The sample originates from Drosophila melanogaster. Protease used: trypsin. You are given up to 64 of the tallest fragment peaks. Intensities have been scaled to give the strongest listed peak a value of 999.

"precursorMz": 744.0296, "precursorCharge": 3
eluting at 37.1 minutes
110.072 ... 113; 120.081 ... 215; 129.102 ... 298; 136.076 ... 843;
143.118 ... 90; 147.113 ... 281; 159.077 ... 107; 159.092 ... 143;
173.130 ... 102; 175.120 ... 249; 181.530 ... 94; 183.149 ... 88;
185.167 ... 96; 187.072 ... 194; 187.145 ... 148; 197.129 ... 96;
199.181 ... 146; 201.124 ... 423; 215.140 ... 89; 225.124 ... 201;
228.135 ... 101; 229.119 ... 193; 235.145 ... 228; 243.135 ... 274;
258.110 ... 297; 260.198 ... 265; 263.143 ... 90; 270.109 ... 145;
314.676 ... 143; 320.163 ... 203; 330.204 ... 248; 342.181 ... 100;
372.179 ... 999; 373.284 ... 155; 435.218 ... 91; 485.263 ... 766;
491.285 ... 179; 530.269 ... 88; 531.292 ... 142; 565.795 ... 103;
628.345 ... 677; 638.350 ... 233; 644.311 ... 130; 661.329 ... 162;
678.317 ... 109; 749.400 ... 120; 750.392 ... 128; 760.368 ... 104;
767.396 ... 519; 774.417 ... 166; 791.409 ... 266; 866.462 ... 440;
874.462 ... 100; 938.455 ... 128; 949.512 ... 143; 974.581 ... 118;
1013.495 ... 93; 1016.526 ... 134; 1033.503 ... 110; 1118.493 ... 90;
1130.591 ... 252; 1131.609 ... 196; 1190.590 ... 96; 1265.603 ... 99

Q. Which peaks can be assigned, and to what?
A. 147.113 y1 +K, 260.198 y2 +L, 491.285 y5 +SSG, 638.350 y6 +F, 767.396 y7 +E, 866.462 y8 +V, 1013.495 y9 +M[Oxidation], 263.143 b2 +VY, 320.163 b3 +G, 661.329 b6 +LNN, 774.417 b7 +I, 129.102 y1-H2O, 530.269 b5-NH3, 644.311 b6-NH3, 235.145 a2, 342.181 int LNN, 120.081 imm. F, 136.076 imm. Y

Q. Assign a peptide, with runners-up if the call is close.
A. VYGLNNIQADEM[Oxidation]VEFSSGLK
Estimated confidence: 0.99

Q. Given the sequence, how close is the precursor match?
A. Taking 744.0281 as the calculated m/z, the error equals +2.1 ppm.